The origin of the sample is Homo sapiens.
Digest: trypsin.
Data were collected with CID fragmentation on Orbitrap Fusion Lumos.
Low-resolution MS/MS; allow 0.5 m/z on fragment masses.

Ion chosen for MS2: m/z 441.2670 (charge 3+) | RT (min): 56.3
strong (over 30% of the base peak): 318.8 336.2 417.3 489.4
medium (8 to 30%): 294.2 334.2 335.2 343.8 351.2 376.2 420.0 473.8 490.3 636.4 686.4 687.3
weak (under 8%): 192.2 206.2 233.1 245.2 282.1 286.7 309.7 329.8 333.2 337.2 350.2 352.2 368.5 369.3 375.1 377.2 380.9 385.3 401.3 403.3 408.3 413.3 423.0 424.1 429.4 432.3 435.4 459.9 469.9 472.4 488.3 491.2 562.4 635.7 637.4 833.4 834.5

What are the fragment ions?
y2++ (245.2) | b5++ (294.2) | y3++ (318.8) | b6++ (343.8) | y4++ (368.5) | y1 (376.2) | y1 M+1 (377.2) | precursor-H2O+++ (435.4) | b8++ (473.8) | y2 (489.4) | y3 (636.4) | y3 M+1 (637.4) | b6 (686.4) | b6 M+1 (687.3) | b7 (833.4) | b7 M+1 (834.5)

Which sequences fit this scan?
RIGYPVM(+15.99)IK(+229.16)
How sure: 0.99

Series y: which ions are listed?
y1, y2, y3 and y4.